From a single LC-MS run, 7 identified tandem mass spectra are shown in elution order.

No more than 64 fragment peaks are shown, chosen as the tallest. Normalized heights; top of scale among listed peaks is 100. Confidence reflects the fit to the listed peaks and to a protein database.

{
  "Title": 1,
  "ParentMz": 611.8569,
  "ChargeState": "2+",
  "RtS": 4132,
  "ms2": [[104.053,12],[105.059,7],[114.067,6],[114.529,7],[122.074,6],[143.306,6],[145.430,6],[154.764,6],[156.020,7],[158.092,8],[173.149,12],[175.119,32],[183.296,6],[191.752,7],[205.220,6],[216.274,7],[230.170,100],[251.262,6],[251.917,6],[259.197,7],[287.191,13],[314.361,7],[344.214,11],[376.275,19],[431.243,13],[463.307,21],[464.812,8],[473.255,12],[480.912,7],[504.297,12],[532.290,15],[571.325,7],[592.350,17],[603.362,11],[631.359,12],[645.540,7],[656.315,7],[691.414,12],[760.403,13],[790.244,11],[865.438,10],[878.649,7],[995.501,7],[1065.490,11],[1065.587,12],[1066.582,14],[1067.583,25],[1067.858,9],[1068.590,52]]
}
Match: (+229.16)-GGSTVESK(+229.16)
Reliability: 0.99
Mods: a TMT 6/10/11-plex tag on the N-terminus and a TMT 6/10/11-plex tag on K8; Molecular formula: C46[13C]8H93N11[15N]2O18
Explained peaks:
  230.170 cleaved tag
  259.197 a(1)
  287.191 b(1)
  344.214 b(2)
  376.275 y(1)
  431.243 b(3)
  463.307 y(2)
  504.297 a(4)
  532.290 b(4)
  592.350 y(3)
  603.362 a(5)
  631.359 b(5)
  691.414 y(4)
  760.403 b(6)

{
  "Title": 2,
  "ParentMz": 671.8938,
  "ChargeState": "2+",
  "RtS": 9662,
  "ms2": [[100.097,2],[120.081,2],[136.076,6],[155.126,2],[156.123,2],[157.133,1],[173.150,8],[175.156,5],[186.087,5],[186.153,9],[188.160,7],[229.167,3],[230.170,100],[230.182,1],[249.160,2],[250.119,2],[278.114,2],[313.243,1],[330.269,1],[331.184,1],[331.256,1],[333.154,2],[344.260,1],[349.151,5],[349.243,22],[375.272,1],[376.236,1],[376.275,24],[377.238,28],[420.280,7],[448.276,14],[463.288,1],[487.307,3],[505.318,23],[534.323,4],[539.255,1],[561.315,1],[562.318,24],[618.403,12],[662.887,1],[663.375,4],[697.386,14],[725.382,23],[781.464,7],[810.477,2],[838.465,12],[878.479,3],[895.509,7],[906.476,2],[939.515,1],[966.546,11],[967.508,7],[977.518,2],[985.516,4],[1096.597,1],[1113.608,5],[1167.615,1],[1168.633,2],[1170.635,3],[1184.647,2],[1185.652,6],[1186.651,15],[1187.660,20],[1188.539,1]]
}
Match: (+229.16)-FANYIEK(+229.16)
Reliability: 0.99
Mods: a TMT 6/10/11-plex tag on the N-terminus and a TMT 6/10/11-plex tag on K7; Molecular formula: C58[13C]8H101N11[15N]2O16
Explained peaks:
  120.081 Imm-F
  136.076 Imm-Y
  186.087 internal AN
  230.170 cleaved tag
  250.119 internal NY-CO
  278.114 internal NY
  349.151 internal ANY
  349.243 a(1)
  376.275 y(1)
  377.238 b(1)
  420.280 a(2)
  448.276 b(2)
  487.307 y(2)-H2O
  505.318 y(2)
  534.323 a(3)
  562.318 b(3)
  618.403 y(3)
  662.887 prec-H2O++
  663.375 prec-NH3++
  697.386 a(4)
  725.382 b(4)
  781.464 y(4)
  810.477 a(5)
  838.465 b(5)
  878.479 y(5)-NH3
  895.509 y(5)
  939.515 a(6)
  966.546 y(6)
  967.508 b(6)

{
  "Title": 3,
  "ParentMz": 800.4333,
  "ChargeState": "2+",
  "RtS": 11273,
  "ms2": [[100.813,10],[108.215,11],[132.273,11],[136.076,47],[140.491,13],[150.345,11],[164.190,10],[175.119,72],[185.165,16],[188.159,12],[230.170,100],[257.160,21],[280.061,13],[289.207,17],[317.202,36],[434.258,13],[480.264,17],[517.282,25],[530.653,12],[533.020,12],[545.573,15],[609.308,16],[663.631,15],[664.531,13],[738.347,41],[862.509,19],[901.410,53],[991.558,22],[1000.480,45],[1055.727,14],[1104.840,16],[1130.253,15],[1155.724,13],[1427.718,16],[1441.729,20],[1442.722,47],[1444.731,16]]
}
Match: (+229.16)-SYEEYVVNIVR
Reliability: 0.99
Mods: a TMT 6/10/11-plex tag on the N-terminus; Molecular formula: C70[13C]4H115N16[15N]O22
Explained peaks:
  136.076 Imm-Y
  175.119 y(1)
  230.170 cleaved tag
  257.160 y(2)-NH3
  289.207 a(1)
  317.202 b(1)
  480.264 b(2)
  609.308 b(3)
  738.347 b(4)
  862.509 y(7)
  901.410 b(5)
  991.558 y(8)
  1000.480 b(6)

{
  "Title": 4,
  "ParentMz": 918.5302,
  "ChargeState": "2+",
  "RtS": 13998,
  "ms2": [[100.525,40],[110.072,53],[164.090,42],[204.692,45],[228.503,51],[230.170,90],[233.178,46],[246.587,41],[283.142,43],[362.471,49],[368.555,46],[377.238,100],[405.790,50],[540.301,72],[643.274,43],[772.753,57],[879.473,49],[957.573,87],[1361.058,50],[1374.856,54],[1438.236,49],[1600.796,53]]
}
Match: (+229.16)-FYPLEPWQIGK(+229.16)
Reliability: 0.90
Mods: a TMT 6/10/11-plex tag on the N-terminus and a TMT 6/10/11-plex tag on K11; Molecular formula: C85[13C]8H136N16[15N]2O20
Explained peaks:
  230.170 cleaved tag
  377.238 b(1)
  540.301 b(2)
  879.473 b(5)
  957.573 y(6)

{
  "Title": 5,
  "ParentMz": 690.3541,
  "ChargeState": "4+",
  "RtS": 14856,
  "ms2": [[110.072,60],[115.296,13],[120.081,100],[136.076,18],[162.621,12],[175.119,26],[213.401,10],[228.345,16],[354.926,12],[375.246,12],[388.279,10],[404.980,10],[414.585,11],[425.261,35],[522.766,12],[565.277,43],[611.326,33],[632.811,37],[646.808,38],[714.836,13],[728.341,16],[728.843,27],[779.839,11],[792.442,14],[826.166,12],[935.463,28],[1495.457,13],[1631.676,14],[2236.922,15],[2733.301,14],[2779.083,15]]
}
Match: (+229.16)-LQEGYDHGYYFIATFIADHIR
Reliability: 0.90
Mods: a TMT 6/10/11-plex tag on the N-terminus; Molecular formula: C127[13C]4H185N30[15N]O35
Explained peaks:
  110.072 Imm-H
  120.081 Imm-F
  136.076 Imm-Y
  175.119 y(1)
  425.261 y(3)
  565.277 b(8)++
  611.326 y(5)
  646.808 b(9)++
  728.341 b(10)++
  728.843 b(10)++ M+1
  935.463 b(6)

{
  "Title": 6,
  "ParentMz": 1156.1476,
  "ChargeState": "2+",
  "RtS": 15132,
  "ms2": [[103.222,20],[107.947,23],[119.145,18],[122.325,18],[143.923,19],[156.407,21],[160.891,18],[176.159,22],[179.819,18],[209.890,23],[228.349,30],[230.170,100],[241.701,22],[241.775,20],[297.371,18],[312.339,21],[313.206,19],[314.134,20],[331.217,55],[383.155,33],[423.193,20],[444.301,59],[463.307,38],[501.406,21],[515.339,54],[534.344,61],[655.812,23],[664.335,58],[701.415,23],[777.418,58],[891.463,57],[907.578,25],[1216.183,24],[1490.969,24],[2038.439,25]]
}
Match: (+229.16)-TLAC(+45.99)LNPESSLFIIASK(+229.16)
Reliability: 0.99
Mods: a TMT 6/10/11-plex tag on the N-terminus, methylthio (MMTS) blocking on C4 and a TMT 6/10/11-plex tag on K17; Molecular formula: C98[13C]8H177N21[15N]2O29S2
Explained peaks:
  230.170 cleaved tag
  314.134 internal PES
  331.217 b(1)
  444.301 b(2)
  463.307 y(2)
  515.339 b(3)
  534.344 y(3)
  664.335 b(4)
  777.418 b(5)
  891.463 b(6)
  907.578 y(6)

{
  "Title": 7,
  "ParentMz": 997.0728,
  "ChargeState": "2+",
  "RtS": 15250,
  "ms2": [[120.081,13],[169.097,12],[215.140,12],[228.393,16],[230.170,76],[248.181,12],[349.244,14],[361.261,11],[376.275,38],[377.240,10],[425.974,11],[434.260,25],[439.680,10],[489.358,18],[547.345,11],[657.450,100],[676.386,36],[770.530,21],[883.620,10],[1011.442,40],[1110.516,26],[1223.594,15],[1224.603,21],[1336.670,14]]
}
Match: (+229.16)-FGLEGC(+45.99)EVLIPALK(+229.16)
Reliability: 0.99
Mods: a TMT 6/10/11-plex tag on the N-terminus, methylthio (MMTS) blocking on C6 and a TMT 6/10/11-plex tag on K14; Molecular formula: C86[13C]8H155N17[15N]2O23S2
Explained peaks:
  120.081 Imm-F
  169.097 internal PA
  230.170 cleaved tag
  349.244 a(1)
  376.275 y(1)
  377.240 b(1)
  434.260 b(2)
  489.358 y(2)
  547.345 b(3)
  657.450 y(4)
  676.386 b(4)
  770.530 y(5)
  883.620 y(6)
  1011.442 b(7)
  1110.516 b(8)
  1223.594 b(9)
  1224.603 b(9) M+1
  1336.670 b(10)

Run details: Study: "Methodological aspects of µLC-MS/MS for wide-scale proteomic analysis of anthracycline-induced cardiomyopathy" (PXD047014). This one is from Oryctolagus cuniculus. Conditions of this sample: strain: New Zealand White; material: left ventricular myocardium; tmt channels: daunorubicin-treated and saline control, 3 animals each. The protease used was trypsin. Setup: Q Exactive, HCD.